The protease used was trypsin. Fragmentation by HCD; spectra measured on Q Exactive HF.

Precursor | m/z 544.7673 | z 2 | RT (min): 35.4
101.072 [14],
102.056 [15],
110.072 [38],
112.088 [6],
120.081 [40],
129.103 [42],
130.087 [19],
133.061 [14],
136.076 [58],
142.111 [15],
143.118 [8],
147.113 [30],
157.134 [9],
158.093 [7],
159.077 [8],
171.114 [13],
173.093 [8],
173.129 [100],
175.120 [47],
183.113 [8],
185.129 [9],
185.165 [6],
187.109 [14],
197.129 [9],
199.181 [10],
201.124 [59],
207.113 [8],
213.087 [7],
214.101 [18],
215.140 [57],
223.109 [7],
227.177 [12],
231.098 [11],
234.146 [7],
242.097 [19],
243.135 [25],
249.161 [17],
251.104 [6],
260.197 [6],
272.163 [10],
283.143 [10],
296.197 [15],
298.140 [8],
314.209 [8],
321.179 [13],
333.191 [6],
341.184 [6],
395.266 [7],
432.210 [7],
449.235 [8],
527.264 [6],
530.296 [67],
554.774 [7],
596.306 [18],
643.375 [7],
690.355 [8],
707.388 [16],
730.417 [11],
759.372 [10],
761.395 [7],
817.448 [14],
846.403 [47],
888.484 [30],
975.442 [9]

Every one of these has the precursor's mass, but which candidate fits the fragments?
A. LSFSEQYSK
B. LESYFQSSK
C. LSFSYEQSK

B = LESYFQSSK. Ion types: b and y; matched: 4 for A, 9 for B and 4 for C.

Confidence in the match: very strong
Peak identities: {"immonium Q": 101.07, "immonium E": 102.06, "immonium F": 120.08, "y1-H2O": 129.10, "y1-NH3": 130.09, "immonium Y": 136.08, "y1": 147.11, "a2": 215.14, "y2": 234.15, "b2": 243.14, "y3": 321.18, "y4-NH3": 432.21, "y4": 449.24, "y5": 596.31, "y6": 759.37, "y7": 846.40, "y8": 975.44}